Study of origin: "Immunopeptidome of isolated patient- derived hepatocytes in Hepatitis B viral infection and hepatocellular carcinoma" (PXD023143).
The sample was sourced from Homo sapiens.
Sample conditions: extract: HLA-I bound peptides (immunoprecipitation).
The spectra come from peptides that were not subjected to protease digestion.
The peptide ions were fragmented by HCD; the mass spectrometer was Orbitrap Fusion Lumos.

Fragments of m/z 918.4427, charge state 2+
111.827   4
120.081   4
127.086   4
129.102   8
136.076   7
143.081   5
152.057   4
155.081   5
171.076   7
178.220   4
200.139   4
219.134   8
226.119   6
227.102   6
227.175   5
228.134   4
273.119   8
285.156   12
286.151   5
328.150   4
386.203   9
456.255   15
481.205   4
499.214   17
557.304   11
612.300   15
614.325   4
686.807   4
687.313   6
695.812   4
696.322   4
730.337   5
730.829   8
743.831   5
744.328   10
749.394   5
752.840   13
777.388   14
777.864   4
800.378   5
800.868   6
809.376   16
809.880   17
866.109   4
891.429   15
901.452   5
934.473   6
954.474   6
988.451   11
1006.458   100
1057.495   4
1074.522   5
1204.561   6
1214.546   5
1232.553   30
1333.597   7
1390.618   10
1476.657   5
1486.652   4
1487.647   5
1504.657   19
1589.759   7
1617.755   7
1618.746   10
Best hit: ERAVTGYNDPETGNIIS
Reliability: confident, 99%
Formula: C77H122N22O30 | Mass error: +0.6 ppm | Share of listed intensity explained: 81% | Organism: Homo sapiens | Order not fixed by the main ion series: E1-R2, A3-V4, P10-E11, I16-S17
Fragment ions: 136.08 imm Y; 200.14 int(NI-CO); 219.13 y2; 227.10 int(PE); 227.18 int(II); 228.13 int(NI); 273.12 int(TGN); 285.16 int(GNI); 286.15 b2; 328.15 int(PET); 386.20 int(TGNI); 456.26 b4; 499.21 int(PETGN); 557.30 b5; 612.30 int(PETGNI); 614.33 b6; 686.81 b13-H2O 2+; 687.31 b13-H2O 2+ iso1; 695.81 b13 2+; 743.83 b14-H2O 2+; 744.33 b14-NH3 2+; 749.39 a7; 752.84 b14 2+; 777.39 b7; 800.38 b15-H2O 2+; 800.87 b15-NH3 2+; 809.38 b15 2+; 809.88 b15 2+ iso1; 891.43 b8; 988.45 b9-H2O; 1006.46 b9; 1204.56 y11-H2O; 1214.55 b11-H2O; 1232.55 b11; 1333.60 b12; 1390.62 b13; 1486.65 b14-H2O; 1487.65 b14-NH3; 1504.66 b14; 1589.76 a15; 1617.76 b15; 1618.75 b15 iso1